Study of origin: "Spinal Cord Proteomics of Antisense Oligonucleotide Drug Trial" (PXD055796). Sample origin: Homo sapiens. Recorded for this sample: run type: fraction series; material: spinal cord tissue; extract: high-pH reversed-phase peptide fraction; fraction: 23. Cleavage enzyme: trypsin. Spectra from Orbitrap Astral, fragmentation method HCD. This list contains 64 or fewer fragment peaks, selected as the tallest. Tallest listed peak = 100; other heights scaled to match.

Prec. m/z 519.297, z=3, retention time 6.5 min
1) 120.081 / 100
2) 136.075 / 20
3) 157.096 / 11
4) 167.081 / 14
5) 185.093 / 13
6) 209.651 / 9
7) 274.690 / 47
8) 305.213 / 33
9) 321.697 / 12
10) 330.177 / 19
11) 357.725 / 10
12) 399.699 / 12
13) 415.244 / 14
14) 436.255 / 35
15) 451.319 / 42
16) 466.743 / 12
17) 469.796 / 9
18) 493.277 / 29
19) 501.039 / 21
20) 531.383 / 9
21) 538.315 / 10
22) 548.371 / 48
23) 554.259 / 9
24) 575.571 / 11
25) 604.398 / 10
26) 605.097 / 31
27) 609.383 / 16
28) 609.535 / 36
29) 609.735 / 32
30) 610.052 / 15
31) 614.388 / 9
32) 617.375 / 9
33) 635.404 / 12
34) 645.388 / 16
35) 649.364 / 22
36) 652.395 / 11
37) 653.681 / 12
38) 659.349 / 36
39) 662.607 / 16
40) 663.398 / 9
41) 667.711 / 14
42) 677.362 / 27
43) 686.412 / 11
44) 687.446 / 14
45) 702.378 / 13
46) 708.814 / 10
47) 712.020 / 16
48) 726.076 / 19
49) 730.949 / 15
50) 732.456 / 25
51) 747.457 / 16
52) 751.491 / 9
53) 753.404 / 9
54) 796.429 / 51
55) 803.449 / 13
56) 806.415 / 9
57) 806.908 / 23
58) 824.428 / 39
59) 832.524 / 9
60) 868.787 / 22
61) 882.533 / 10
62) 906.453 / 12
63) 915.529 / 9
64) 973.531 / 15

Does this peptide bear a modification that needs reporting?
Yes (a TMTpro tag on the N-terminus and a TMTpro tag on K9).

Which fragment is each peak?
451.319 = y1; 548.371 = y2; 274.690 = y2++; 635.404 = y3; 732.456 = y4; 436.255 = b1; 493.277 = b2; 677.362 = b4; 824.428 = b5; 357.725 = y4-H2O++; 659.349 = b4-H2O; 806.415 = b5-H2O; 649.364 = a4; 796.429 = a5; 120.081 = immonium F; 305.213 = cleaved tag

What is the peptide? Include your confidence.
{"[TMTpro]-MGPSFPSPK[TMTpro]": "99%"}

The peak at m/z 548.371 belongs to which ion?
m/z 548.371 is y2: the last 2 residues (PK), charge 1+.

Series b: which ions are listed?
b1, b2, b4 and b5.